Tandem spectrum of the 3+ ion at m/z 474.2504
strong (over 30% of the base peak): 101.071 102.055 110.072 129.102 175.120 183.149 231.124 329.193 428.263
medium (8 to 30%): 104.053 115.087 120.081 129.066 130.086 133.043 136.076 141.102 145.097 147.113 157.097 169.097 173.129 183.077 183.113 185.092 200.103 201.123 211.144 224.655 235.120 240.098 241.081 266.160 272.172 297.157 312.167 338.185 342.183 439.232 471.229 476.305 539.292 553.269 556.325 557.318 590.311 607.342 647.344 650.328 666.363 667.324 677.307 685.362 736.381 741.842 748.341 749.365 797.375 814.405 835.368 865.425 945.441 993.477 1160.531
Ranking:
* KHPLMEEQVGPR, 99%
PTMs: none; Formula: C61H101N19O18S; Matched intensity: 64%; Species: Homo sapiens; Order taken from the database: K1-H2, P3-L4
Interpreted peaks:
101.071 → immonium Q
102.055 → immonium E
104.053 → immonium M
110.072 → immonium H
129.102 → internal VG-CO
157.097 → internal VG
175.120 → y1
183.149 → internal PL-CO
211.144 → internal PL
235.120 → internal HP
266.160 → b2
272.172 → y2
312.167 → y3-NH3
329.193 → y3
342.183 → internal PLM
428.263 → y4
471.229 → internal PLME
476.305 → b4
539.292 → y5-NH3
556.325 → y5
590.311 → b5-NH3
607.342 → b5
685.362 → y6
736.381 → b6
797.375 → y7-NH3
814.405 → y7
865.425 → b7
945.441 → y8
993.477 → b8

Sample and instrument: Organisms in this study: Homo sapiens and Mus musculus. Sample conditions: strain: hiPSC-derived induced neurons; material: induced neurons; time: 3 weeks; extract: postsynaptic density fraction. The digesting enzyme was trypsin. Note that the data were acquired on Q Exactive with HCD fragmentation.